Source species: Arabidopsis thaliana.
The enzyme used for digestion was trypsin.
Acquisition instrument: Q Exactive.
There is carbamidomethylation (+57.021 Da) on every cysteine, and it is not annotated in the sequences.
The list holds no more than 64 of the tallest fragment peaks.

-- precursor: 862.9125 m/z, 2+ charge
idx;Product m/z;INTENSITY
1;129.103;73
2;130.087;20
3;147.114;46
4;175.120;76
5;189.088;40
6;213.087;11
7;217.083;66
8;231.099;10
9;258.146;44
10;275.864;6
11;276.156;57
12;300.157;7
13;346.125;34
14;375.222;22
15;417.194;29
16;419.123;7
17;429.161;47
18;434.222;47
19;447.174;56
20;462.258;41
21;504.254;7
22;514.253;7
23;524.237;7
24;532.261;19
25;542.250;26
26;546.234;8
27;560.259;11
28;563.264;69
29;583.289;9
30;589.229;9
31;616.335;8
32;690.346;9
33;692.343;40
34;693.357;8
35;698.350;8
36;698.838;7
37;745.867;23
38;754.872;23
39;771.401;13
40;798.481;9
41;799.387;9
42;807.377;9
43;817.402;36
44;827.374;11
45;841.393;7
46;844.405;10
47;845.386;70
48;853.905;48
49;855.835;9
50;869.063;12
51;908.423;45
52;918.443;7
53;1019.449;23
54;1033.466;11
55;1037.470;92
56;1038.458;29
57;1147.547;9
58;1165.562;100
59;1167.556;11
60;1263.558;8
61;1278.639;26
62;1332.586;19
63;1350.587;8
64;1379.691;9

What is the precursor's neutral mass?
1723.810 Da [(m/z − 1.00728) × 2].

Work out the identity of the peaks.
y1 at 147.114; y2 at 276.156; y3 at 375.222; y4 at 462.258; y6 at 692.343; y7 at 807.377; y8 at 908.423; y9 at 1037.470; y10 at 1165.562; y10 2+ at 583.289; y11 at 1278.639; y12 at 1379.691; y12 2+ at 690.346; y13 2+ at 754.872; b2 at 217.083; b3 at 346.125; b4 at 447.174; b5 at 560.259; b7 at 817.402; b8 at 918.443; b9 at 1033.466; b11 at 1263.558; b12 at 1350.587; y1-H2O at 129.103; y1-NH3 at 130.087; y2-H2O at 258.146; y9-H2O at 1019.449; y10-H2O at 1147.547; y13-H2O 2+ at 745.867; b4-H2O at 429.161; b5-H2O at 542.250; b7-H2O at 799.387; b12-H2O at 1332.586; a2 at 189.088; a5 at 532.261; precursor-H2O 2+ at 853.905; internal ET-H2O at 213.087; internal ET at 231.099

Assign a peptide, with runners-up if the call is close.
SEETLKETDTESVEK
How sure: secure, 99%
Lower-ranked matches: nothing close

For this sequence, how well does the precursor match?
The calculated value is m/z 862.9073, and the resulting error is +6.1 ppm.

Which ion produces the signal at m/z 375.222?
The signal at m/z 375.222 is annotated y3: the last 3 residues (VEK), charge 1+.

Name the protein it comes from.
Neurofilament protein-like protein (At3g05900, F4J9K9), residues 571 to 585; the same sequence is also encoded elsewhere (other genes: 2).